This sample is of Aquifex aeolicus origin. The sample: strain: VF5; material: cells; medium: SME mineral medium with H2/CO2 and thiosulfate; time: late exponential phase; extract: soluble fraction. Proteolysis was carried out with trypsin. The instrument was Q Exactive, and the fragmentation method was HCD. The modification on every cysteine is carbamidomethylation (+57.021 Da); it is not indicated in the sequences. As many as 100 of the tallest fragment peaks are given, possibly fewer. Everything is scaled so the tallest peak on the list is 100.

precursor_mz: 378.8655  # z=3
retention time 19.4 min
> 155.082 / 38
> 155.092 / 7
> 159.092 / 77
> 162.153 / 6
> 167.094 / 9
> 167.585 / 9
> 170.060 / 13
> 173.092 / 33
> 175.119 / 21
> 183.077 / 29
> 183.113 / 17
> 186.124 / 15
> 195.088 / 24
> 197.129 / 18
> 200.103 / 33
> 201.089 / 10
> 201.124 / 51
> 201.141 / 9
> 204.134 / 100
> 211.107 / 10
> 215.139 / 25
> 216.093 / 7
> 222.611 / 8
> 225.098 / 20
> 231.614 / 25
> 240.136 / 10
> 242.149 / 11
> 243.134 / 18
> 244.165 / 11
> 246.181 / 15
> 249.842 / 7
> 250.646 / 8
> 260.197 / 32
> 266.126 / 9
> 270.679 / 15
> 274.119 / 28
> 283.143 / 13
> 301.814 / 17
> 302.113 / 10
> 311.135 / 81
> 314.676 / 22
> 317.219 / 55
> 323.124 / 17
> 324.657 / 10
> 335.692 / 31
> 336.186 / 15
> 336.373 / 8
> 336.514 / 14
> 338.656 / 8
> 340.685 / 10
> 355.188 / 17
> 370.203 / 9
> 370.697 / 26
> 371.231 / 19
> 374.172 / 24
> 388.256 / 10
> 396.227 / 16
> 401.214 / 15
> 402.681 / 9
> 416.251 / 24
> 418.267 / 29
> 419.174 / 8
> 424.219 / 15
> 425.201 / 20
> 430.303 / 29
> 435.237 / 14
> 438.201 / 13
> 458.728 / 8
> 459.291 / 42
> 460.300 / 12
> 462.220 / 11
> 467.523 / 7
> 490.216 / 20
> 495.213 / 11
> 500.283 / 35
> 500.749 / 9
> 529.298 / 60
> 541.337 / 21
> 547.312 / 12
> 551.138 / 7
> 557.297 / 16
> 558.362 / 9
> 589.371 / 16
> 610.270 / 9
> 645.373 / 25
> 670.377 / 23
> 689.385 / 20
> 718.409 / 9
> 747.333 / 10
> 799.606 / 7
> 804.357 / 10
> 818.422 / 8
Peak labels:
| m/z | ion |
|---|---|
| 260.197 | y2 |
| 388.256 | y3 |
| 459.291 | y4 |
| 645.373 | y5 |
| 435.237 | y7++ |
| 355.188 | y9+++ |
| 266.126 | b3 |
| 490.216 | b5 |
| 338.656 | b6++ |
| 747.333 | b7 |
| 374.172 | b7++ |
| 438.201 | b8++ |
| 371.231 | y3-NH3 |
| 314.676 | y5-NH3++ |
| 462.220 | a5 |
| 159.092 | imm W |
Rank 1: AGHSHWAQIK, probability 98%
Mods: none
Molecular formula: C51H75N17O13
Theoretical neutral mass: 1133.5730 Da
Precursor error: +1.4 ppm
Explained intensity: 20%
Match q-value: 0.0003
Protein match: Probable transcriptional regulatory protein aq_1575 (aq_1575, O67517)
Position in protein: 2-11
Taxon: Aquifex aeolicus
Order not shown by the fragments: G2-H3, S4-H5, I9-K10